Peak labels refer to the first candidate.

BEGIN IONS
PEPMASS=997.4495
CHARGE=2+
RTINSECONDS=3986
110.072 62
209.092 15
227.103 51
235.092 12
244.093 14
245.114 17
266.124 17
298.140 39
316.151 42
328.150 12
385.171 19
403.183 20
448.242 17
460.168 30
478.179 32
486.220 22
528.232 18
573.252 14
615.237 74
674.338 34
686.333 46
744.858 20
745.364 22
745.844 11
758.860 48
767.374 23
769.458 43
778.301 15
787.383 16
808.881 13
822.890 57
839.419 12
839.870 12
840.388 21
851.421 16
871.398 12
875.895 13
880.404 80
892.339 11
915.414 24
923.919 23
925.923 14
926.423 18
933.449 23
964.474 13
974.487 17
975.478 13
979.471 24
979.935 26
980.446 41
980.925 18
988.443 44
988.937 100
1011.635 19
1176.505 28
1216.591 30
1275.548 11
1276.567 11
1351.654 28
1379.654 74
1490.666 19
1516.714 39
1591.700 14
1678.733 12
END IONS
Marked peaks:
235.092 y2 +SE
478.179 y4 +QD
615.237 y5 +H
778.301 y6 +Y
892.339 y7 +N
1176.505 y9 +RQ
1490.666 y12 +SQV
1591.700 y13 +T
1678.733 y14 +S
839.870 y14++
925.923 y16++ +TA
245.114 b2 +(+42.01)-TT
316.151 b3 +A
403.183 b4 +S
974.487 b9
1216.591 b11 +QN
1379.654 b12 +Y
1516.714 b13 +H
758.860 b13++
822.890 b14++ +Q
880.404 b15++ +D
923.919 b16++ +S
460.168 y4-H2O
227.103 b2-H2O
298.140 b3-H2O
385.171 b4-H2O
486.220 b5-H2O
573.252 b6-H2O
871.398 b15-H2O++
915.414 b16-NH3++
1351.654 a12
988.443 prec-H2O++
988.937 prec-NH3++
244.093 int(QD)
266.124 int(HQ)
110.072 imm. H
926.423 y16++ iso1
Call: (+42.01)-TTASTSQVRQNYHQDSE [99%]
Theoretical neutral mass: 1992.8773 Da; Precursor error: +3.6 ppm; Share of listed intensity explained: 68%; Backbone bonds with an ion: 14 of 16; Protein match: Ferritin heavy chain (FTH1, P02794); Position in protein: 2-18; Measured neutral mass: 1992.884 Da; Stretches of unproven order: S6-V8

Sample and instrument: Taxon: Homo sapiens. Recorded for this sample: method: Q Exactive, LC-MS/MS. Fragmentation was carried out by HCD.